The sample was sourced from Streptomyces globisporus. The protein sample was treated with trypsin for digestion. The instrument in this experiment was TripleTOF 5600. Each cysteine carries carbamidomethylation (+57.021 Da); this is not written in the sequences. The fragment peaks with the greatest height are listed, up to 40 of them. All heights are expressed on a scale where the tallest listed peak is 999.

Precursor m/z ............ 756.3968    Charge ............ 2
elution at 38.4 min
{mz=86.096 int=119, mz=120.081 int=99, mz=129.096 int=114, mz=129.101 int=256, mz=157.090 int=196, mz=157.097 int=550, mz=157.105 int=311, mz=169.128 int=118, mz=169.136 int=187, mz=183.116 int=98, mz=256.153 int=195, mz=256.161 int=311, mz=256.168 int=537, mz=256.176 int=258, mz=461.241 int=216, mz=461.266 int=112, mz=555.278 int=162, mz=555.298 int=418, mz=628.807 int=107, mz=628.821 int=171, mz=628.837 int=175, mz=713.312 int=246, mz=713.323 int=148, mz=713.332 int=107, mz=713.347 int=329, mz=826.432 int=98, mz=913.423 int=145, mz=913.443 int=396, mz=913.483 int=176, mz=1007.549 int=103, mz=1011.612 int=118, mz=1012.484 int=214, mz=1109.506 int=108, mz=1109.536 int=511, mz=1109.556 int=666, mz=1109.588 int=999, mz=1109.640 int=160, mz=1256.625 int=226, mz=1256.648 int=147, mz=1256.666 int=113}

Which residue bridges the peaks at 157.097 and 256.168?
Gap: 99.071 | Match: valine (V) | Residue mass: 99.068

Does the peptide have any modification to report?
Yes, specifically carbamylation on the N-terminus.

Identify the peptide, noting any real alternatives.
[Carbamyl]-IVFPVSIHDAQSR 85%

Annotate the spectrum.
y10: 1109.56
b1: 157.10
b2: 256.17
y10^2+: 555.30
y8: 913.44
a1: 129.10
y4: 461.24
y11^2+: 628.82
y11: 1256.65
imm L/I: 86.10
y6: 713.33
imm F: 120.08
y7: 826.43

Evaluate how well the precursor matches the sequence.
The calculated value is m/z 756.4019, and the resulting error is -6.7 ppm.